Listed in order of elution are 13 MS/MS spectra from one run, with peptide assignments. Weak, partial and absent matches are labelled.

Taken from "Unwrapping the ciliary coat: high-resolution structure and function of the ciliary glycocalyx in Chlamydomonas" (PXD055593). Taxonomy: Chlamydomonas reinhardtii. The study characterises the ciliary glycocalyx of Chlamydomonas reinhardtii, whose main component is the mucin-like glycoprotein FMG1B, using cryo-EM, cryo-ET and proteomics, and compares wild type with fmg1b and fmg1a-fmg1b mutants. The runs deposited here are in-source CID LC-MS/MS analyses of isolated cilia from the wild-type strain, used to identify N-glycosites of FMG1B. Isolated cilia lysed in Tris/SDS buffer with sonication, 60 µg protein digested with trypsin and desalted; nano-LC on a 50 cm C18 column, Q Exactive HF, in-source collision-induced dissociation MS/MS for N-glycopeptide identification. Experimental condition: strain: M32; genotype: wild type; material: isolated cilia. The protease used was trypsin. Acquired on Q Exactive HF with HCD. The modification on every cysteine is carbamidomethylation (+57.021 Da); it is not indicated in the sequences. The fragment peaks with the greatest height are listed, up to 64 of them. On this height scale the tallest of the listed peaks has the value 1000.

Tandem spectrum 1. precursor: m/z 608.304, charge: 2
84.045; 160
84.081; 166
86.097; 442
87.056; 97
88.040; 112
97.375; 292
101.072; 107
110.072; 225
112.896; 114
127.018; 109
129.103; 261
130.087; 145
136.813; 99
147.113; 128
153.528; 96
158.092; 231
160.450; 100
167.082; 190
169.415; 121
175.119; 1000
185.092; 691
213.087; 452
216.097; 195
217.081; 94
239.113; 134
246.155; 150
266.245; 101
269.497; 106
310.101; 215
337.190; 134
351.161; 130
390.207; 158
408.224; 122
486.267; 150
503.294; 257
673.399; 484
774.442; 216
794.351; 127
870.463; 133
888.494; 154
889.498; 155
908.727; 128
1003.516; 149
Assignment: DPDNTGLLSQR
Probability: 99%
Could also be: none found
Intensity explained: 61%; Neutral mass: 1214.593 Da; Peptide ends: one end was not made by the enzyme
What each peak is: 175.119 y1, 390.207 y3, 503.294 y4, 673.399 y6, 774.442 y7, 888.494 y8, 1003.516 y9, 213.087 b2, 158.092 y1-NH3, 486.267 y4-NH3, 310.101 b3-H2O, 88.040 a1, 185.092 a2, 216.097 int. NT, 84.045 Q-NH3 immonium, 86.097 L/I immonium, 87.056 N immonium, 101.072 Q immonium, 889.498 y8 M+1

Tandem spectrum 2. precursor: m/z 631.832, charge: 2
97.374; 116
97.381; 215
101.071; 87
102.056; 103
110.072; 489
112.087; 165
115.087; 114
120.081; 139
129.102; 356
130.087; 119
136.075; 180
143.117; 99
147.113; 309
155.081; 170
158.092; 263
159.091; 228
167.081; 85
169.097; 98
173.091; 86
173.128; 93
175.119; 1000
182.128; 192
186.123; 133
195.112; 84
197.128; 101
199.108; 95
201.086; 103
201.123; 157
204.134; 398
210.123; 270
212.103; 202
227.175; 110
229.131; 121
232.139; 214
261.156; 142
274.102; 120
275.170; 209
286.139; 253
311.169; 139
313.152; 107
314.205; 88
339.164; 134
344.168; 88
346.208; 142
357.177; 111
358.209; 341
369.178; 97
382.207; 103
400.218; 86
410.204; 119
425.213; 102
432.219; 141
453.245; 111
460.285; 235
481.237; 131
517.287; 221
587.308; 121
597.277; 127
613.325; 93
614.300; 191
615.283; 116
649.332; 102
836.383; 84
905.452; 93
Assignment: PPGSAAPAAANPGGK
Probability: 99%
Could also be: none found
Intensity explained: 26%; Protein match: PPM-type phosphatase domain-containing protein (CHLRE_01g030200v5, A8HQG8); Residues: 70-84; Taxon: Chlamydomonas reinhardtii; Neutral mass: 1261.649 Da; Peptide ends: one end was not made by the enzyme
What each peak is: 147.113 y1, 204.134 y2, 261.156 y3, 358.209 y4, 195.112 b2, 339.164 b4, 410.204 b5, 481.237 b6, 649.332 b8, 905.452 b11, 129.102 y1-H2O, 130.087 y1-NH3, 186.123 y2-H2O, 311.169 a4, 382.207 a5, 453.245 a6

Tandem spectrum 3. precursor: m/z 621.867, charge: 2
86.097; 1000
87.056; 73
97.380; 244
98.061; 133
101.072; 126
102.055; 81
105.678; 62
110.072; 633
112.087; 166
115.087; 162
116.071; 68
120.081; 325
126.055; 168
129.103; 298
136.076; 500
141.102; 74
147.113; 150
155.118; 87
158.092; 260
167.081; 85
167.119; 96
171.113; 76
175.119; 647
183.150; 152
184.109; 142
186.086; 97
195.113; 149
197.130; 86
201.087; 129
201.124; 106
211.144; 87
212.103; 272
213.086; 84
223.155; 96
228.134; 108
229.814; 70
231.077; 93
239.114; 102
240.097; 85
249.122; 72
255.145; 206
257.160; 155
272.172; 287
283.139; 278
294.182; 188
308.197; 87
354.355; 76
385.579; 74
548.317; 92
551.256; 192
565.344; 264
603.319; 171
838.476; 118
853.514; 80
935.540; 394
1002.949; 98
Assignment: PPLPTATPPVPR
Probability: 99%
Could also be: none found
Intensity explained: 39%; Protein match: Dynein axonemal heavy chain 7 (CHLRE_05g244250v5, A0A2K3DSC5); Residues: 122-133; Taxon: Chlamydomonas reinhardtii; Neutral mass: 1241.719 Da; Peptide ends: one end was not made by the enzyme
What each peak is: 175.119 y1, 272.172 y2, 565.344 y5, 838.476 y8, 935.540 y9, 195.113 b2, 308.197 b3, 158.092 y1-NH3, 255.145 y2-NH3, 548.317 y5-NH3, 167.119 a2, 294.182 int. PPV, 86.097 L/I immonium, 112.087 R-NH3 immonium

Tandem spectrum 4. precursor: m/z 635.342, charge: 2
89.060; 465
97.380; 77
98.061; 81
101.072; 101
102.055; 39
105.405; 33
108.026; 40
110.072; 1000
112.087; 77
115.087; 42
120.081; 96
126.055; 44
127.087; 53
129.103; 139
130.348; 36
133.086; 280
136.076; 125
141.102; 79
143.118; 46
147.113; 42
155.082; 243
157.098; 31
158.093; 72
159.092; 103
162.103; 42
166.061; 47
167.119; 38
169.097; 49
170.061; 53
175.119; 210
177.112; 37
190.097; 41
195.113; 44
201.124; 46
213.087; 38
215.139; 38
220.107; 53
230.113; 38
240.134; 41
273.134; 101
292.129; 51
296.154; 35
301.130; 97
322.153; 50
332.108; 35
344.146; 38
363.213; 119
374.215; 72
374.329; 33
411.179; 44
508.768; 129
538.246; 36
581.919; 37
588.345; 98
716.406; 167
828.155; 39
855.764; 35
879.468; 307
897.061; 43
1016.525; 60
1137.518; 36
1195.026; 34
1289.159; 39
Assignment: PGVHYQTLAGAR
Probability: 99%
Could also be: none found
Intensity explained: 54%; Protein match: Subtilase-like serine protease (VLE, A9ZNH0); Residues: 1016-1027; Taxon: Chlamydomonas reinhardtii; Neutral mass: 1268.669 Da; Peptide ends: one end was not made by the enzyme
What each peak is: 175.119 y1, 374.215 y4, 588.345 y6, 716.406 y7, 879.468 y8, 1016.525 y9, 508.768 y9(2+), 155.082 b2, 158.093 y1-NH3, 127.087 a2, 129.103 int. GV-CO, 157.098 int. GV, 215.139 int. TL, 230.113 int. QT, 273.134 int. HY-CO, 292.129 int. YQ, 301.130 int. HY, 101.072 Q immonium, 110.072 H immonium, 112.087 R-NH3 immonium, 136.076 Y immonium

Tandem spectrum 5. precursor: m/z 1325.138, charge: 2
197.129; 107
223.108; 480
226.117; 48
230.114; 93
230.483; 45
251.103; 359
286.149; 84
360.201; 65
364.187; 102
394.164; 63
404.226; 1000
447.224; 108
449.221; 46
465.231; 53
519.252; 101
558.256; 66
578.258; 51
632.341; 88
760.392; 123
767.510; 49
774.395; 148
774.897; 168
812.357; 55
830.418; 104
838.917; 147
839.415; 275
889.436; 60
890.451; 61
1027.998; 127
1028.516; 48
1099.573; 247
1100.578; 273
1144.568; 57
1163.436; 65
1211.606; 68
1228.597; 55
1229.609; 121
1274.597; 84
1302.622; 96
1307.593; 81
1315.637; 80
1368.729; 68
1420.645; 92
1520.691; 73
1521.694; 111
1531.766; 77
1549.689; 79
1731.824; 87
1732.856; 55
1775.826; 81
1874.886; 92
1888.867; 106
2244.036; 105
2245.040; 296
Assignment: SYLTEYVDEYREPLEQLDTQR isolated at M+2
Probability: 99%
Could also be: none found
Intensity explained: 64%; Protein match: Uncharacterized protein (CHLRE_11g467582v5, A0A2K3D7C7); Residues: 135-155; Taxon: Chlamydomonas reinhardtii; Neutral mass: 2648.261 Da (M+2 peak)
What each peak is: 404.226 y3, 519.252 y4, 632.341 y5, 760.392 y6, 889.436 y7, 1099.573 y9, 774.395 y12(2+), 838.917 y13(2+), 251.103 b2, 364.187 b3, 465.231 b4, 2244.036 b18, 286.149 y2-NH3, 447.224 b4-H2O, 223.108 a2, 230.114 int. TQ, 394.164 int. TEY, 578.258 int. EYRE, 774.897 y12(2+) M+1, 839.415 y13(2+) M+1, 1100.578 y9 M+1, 2245.040 b18 M+1

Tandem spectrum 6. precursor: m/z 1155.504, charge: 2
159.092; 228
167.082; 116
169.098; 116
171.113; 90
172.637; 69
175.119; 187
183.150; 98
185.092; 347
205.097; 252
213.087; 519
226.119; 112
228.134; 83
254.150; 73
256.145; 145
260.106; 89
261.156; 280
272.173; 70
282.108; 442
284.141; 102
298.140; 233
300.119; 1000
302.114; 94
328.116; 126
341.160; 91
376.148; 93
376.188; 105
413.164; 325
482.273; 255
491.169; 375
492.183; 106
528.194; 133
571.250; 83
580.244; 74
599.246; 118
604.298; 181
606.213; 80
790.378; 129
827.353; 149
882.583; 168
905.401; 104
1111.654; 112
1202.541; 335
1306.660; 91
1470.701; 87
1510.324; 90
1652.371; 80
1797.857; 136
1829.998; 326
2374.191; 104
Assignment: FGLPSDPDYDPAEDWLDDNK isolated at M+1
Probability: 90%
Could also be: none found
Intensity explained: 18%; Protein match: Uncharacterized protein (CHLRE_11g479550v5, A0A2K3D8K9); Residues: 410-429; Taxon: Chlamydomonas reinhardtii; Neutral mass: 2308.993 Da (M+1 peak)
What each peak is: 261.156 y2, 376.188 y3, 604.298 y5, 790.378 y6, 905.401 y7, 1202.541 y10, 205.097 b2, 159.092 W immonium

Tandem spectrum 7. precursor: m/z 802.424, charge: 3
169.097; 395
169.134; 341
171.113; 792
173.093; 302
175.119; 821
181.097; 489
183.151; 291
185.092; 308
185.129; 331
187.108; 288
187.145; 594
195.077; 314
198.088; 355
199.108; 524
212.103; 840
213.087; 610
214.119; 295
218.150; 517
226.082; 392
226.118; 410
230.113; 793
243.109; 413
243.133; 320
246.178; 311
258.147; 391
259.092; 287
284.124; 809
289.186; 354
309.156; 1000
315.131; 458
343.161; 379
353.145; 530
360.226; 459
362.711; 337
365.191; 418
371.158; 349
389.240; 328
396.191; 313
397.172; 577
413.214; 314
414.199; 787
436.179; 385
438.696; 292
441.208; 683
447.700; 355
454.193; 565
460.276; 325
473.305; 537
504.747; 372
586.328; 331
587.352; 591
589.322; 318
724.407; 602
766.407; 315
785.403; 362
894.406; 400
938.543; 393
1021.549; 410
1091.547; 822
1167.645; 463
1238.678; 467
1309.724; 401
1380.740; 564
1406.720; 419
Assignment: PTQNPDASTIAAATQTLHNLAAAK
Probability: 99%
Could also be: none found
Intensity explained: 40%; Protein match: Flagellar associated protein (fap144, A8JG37); Residues: 54-77; Taxon: Chlamydomonas reinhardtii; Neutral mass: 2404.250 Da; Peptide ends: one end was not made by the enzyme
What each peak is: 218.150 y2, 289.186 y3, 360.226 y4, 473.305 y5, 587.352 y6, 724.407 y7, 362.711 y7(2+), 938.543 y9, 1167.645 y11, 1238.678 y12, 1309.724 y13, 1380.740 y14, 199.108 b2, 441.208 b4, 181.097 b2-H2O, 309.156 b3-H2O, 894.406 b9-H2O, 171.113 a2, 413.214 a4, 214.119 int. AAA, 284.124 int. PDA, 365.191 int. LHN, 371.158 int. PDAS

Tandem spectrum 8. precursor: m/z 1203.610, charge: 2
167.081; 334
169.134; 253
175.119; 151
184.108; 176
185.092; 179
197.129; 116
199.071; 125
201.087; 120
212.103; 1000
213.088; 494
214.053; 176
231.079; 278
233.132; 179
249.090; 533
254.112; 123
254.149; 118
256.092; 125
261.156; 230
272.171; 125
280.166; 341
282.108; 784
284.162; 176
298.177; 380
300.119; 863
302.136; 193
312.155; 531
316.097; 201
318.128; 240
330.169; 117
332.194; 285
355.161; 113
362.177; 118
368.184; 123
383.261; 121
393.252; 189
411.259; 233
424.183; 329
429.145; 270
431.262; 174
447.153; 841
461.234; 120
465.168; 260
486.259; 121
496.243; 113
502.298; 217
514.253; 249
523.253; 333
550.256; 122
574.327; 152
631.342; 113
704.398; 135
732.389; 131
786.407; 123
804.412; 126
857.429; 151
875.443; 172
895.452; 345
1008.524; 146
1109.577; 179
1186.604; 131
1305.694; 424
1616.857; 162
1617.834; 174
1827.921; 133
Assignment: DTTM[Oxidation]LPNPDVPVTIYTEAVANK isolated at M+1
Probability: 99%
Could also be: none found
Intensity explained: 49%; Protein match: Uncharacterized protein (CHLRE_02g095149v5, A0A2K3E1X6); Residues: 209-230; Taxon: Chlamydomonas reinhardtii; Neutral mass: 2405.205 Da (M+1 peak)
What each peak is: 261.156 y2, 332.194 y3, 431.262 y4, 502.298 y5, 631.342 y6, 732.389 y7, 895.452 y8, 1008.524 y9, 1109.577 y10, 1305.694 y12, 1616.857 y15, 318.128 b3, 465.168 b4, 857.429 y16-NH3(2+), 199.071 b2-H2O, 300.119 b3-H2O, 447.153 b4-H2O, 514.253 b5-CH4SO, 280.166 int. PVT-H2O, 298.177 int. PVT, 302.136 int. TEA, 312.155 int. PDV, 362.177 int. TM[Oxidation]L, 411.259 int. PVTI, 424.183 int. PNPD, 523.253 int. PNPDV, 574.327 int. PVTIY

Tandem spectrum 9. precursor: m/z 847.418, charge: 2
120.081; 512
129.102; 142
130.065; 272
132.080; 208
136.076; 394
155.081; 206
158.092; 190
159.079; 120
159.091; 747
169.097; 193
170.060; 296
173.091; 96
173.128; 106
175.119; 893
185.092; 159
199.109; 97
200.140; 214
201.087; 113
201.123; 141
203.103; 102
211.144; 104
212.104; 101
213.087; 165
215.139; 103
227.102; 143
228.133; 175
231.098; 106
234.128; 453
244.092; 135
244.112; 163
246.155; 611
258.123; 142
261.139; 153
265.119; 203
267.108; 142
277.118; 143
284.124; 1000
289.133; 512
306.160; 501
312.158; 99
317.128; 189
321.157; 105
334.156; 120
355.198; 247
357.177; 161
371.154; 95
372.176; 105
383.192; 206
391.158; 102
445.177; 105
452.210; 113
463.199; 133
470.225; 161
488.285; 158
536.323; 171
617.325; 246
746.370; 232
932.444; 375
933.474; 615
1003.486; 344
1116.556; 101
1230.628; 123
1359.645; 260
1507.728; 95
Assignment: WFENLAWEELEAR isolated at M+1
Probability: 99%
Could also be: none found
Intensity explained: 40%; Neutral mass: 1692.821 Da (M+1 peak)
What each peak is: 175.119 y1, 246.155 y2, 488.285 y4, 617.325 y5, 746.370 y6, 932.444 y7, 1003.486 y8, 1116.556 y9, 1230.628 y10, 1359.645 y11, 334.156 b2, 463.199 b3, 158.092 y1-NH3, 306.160 a2, 357.177 int. ENL, 372.176 int. EEL, 391.158 int. FEN, 120.081 F immonium, 159.091 W immonium

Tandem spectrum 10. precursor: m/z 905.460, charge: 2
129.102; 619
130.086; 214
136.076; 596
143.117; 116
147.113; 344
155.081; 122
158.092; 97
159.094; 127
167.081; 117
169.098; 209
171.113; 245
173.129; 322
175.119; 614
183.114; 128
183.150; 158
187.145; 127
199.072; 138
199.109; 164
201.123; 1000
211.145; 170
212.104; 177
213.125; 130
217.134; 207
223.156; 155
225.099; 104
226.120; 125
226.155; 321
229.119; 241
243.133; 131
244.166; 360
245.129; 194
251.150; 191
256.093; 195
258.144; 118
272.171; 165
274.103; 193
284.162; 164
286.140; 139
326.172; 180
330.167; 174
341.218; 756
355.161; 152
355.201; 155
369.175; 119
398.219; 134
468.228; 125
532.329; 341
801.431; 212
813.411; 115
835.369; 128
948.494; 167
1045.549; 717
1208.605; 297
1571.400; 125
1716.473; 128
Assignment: DIGDTVYPFGPDLIMR isolated at M+1
Probability: 98%
Could also be: none found
Intensity explained: 39%; Protein match: PAS domain-containing protein (CHLRE_10g429750v5, A0A2K3D9S2); Residues: 1987-2002; Taxon: Chlamydomonas reinhardtii; Neutral mass: 1808.905 Da (M+1 peak)
What each peak is: 175.119 y1, 532.329 y4, 801.431 y7, 948.494 y8, 1045.549 y9, 1208.605 y10, 229.119 b2, 286.140 b3, 158.092 y1-NH3, 201.123 a2, 258.144 a3, 256.093 int. GDT-H2O, 274.103 int. GDT, 326.172 int. PDL, 136.076 Y immonium

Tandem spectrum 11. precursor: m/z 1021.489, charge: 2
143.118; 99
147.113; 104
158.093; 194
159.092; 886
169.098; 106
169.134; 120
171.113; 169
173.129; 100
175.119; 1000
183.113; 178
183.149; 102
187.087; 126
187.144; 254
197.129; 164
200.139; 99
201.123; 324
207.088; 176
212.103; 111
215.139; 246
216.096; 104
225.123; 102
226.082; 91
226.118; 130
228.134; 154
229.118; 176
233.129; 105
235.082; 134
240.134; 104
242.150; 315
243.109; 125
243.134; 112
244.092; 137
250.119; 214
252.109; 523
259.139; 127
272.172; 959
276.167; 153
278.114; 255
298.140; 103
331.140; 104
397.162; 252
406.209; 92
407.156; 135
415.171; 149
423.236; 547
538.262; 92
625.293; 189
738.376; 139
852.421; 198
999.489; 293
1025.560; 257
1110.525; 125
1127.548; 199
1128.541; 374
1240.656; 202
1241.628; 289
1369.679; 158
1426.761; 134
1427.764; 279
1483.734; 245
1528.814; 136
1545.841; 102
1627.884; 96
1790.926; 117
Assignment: LDSGWNQIQ[Deamidated]FNLSDFTR
Probability: 90%
Could also be: LDSGWNQ[Deamidated]IQFNLSDFTR (confidence 5%)
Intensity explained: 50%; Protein match: Cilia- and flagella-associated protein 20 (CFAP20, A8IU92); Residues: 125-141; Taxon: Chlamydomonas reinhardtii; Neutral mass: 2040.963 Da
What each peak is (first sequence): 175.119 y1, 276.167 y2, 423.236 y3, 538.262 y4, 625.293 y5, 738.376 y6, 852.421 y7, 999.489 y8, 1128.541 y9, 1241.628 y10, 1369.679 y11, 1483.734 y12, 229.118 b2, 158.093 y1-NH3, 259.139 y2-NH3, 406.209 y3-NH3, 1110.525 y9-H2O, 298.140 b3-H2O, 201.123 a2, 200.139 int. NL-CO, 215.139 int. IQ[Deamidated]-CO, 228.134 int. NL, 242.150 int. QI, 243.109 int. NQ, 243.134 int. IQ[Deamidated], 331.140 int. SGW, 159.092 W immonium

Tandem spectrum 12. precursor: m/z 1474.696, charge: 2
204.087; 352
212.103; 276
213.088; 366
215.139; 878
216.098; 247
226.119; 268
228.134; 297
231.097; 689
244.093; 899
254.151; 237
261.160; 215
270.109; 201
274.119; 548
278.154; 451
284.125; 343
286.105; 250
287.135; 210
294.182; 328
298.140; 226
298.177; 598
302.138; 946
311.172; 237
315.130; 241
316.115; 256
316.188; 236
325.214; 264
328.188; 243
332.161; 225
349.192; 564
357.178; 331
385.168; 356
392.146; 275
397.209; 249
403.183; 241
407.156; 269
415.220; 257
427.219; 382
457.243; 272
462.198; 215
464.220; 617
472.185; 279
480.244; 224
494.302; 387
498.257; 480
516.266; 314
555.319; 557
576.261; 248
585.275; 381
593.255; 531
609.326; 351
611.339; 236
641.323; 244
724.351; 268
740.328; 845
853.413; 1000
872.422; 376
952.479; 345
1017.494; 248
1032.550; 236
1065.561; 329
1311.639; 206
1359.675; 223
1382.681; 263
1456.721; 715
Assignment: TLTEALNEYNETNAAMDLVLFEDAMK isolated at M+2
Probability: 40%
Could also be: TLTEALNEYN[Deamidated]ETNAAMDLVLFEDAMK isolated at M+1 (confidence 25%); TLTEALNEYNETN[Deamidated]AAMDLVLFEDAMK isolated at M+1 (confidence 25%)
Neutral mass: 2947.377 Da (M+2 peak)
What each peak is (first sequence): 278.154 y2, 349.192 y3, 464.220 y4, 593.255 y5, 740.328 y6, 853.413 y7, 952.479 y8, 1065.561 y9, 1311.639 y11, 1382.681 y12, 215.139 b2, 316.188 b3, 516.266 b5, 872.422 b8, 332.161 y3-NH3, 298.177 b3-H2O, 427.219 b4-H2O, 498.257 b5-H2O, 611.339 b6-H2O, 1017.494 b9-H2O, 287.135 int. TNA, 316.115 int. EDA, 328.188 int. DLV, 357.178 int. LNE, 392.146 int. FED, 407.156 int. NEY, 415.220 int. LTEA

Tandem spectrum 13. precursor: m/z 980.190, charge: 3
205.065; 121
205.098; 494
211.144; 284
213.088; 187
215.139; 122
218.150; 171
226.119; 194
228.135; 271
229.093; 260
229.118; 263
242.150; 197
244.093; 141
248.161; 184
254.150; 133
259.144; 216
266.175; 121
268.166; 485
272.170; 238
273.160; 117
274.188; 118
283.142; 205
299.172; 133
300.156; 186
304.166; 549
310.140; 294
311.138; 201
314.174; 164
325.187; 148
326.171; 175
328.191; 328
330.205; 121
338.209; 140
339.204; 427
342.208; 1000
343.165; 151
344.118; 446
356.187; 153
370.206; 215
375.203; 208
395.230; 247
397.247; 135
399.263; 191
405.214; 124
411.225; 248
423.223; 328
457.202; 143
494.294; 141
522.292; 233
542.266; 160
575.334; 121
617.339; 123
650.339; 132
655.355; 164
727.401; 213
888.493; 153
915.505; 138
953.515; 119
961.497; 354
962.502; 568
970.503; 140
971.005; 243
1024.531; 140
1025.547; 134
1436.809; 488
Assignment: GFVALETPAVAVLNVEGM[Oxidation]VAANLLMYTK isolated at M+1
Probability: 60%
Could also be: GFVALETPAVAVLN[Deamidated]VEGM[Oxidation]VAANLLMYTK (confidence 25%); anything else (confidence 15%)
Neutral mass: 2937.548 Da (M+1 peak)
What each peak is (first sequence): 248.161 y2, 411.225 y3, 542.266 y4, 655.355 y5, 953.515 y8, 205.098 b2, 304.166 b3, 375.203 b4